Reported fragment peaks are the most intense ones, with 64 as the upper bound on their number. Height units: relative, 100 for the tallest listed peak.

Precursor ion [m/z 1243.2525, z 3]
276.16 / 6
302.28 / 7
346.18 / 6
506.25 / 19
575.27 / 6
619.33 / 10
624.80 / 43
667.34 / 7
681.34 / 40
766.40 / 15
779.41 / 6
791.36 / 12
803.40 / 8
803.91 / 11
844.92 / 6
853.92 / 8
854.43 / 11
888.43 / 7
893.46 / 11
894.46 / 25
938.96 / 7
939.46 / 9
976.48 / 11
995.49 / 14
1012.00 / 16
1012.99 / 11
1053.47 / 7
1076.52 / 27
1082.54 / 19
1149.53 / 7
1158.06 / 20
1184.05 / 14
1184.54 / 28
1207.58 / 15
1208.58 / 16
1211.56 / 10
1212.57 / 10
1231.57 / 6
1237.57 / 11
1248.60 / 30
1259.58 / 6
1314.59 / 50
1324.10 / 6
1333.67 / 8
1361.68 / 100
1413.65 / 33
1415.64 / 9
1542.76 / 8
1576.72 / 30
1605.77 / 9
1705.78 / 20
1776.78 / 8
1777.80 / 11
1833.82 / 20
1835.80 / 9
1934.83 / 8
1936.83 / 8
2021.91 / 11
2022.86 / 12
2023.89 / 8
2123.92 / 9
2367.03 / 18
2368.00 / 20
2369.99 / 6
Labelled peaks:
276.16: y2
506.25: y4
619.33: y5
766.40: y6
894.46: y8
995.49: y9
1082.54: y10
1211.56: y11
1314.59: y12
1413.65: y13
1576.72: y14
1705.78: y15
1776.78: y16
1833.82: y17
1934.83: y18
2021.91: y19
1184.05: y22²⁺
779.41: b7
893.46: b8
1248.60: b11
624.80: b11²⁺
1361.68: b12
681.34: b12²⁺
803.40: b14²⁺
853.92: b15²⁺
976.48: b18²⁺
1012.00: b19²⁺
1076.52: b20²⁺
1158.06: b21²⁺
1207.58: b22²⁺
1053.47: y20-NH3²⁺
1231.57: b11-NH3
844.92: b15-H2O²⁺
888.43: b16-H2O²⁺
938.96: b17-H2O²⁺
939.46: b17-NH3²⁺
1149.53: b21-NH3²⁺
1237.57: precursor-NH3³⁺
346.18: int. PFT
803.91: b14²⁺+i
1184.54: y22²⁺+i
1212.57: y11+i
Rank 1: VPTSHTRNPEEIPFTSTGAEYVCESTGAFLTEEK, 99%
Theoretical neutral mass: 3726.7359 Da | Error: -0.1 ppm | Intensity explained: 78% | Cleavages seen: 21 of 33 | Protein: Glyceraldehyde-3-phosphate dehydrogenase (GAP, D7FSU9) | Protein's organism: Ectocarpus siliculosus | Order taken from the database: V1-R7, P9-E11, P13-F14, G27-A28, T31-E32, E33-K34

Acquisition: Sample source (organism): Ectocarpus siliculosus. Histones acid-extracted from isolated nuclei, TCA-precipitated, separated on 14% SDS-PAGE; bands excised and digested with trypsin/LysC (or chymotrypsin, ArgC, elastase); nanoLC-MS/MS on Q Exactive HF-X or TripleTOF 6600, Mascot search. Conditions of this sample: strain: Ec32; material: histones from isolated nuclei; extract: acid-extracted histones, SDS-PAGE gel band, protease digest. Digest: trypsin. Spectra were acquired by HCD fragmentation; the instrument was Q Exactive HF-X.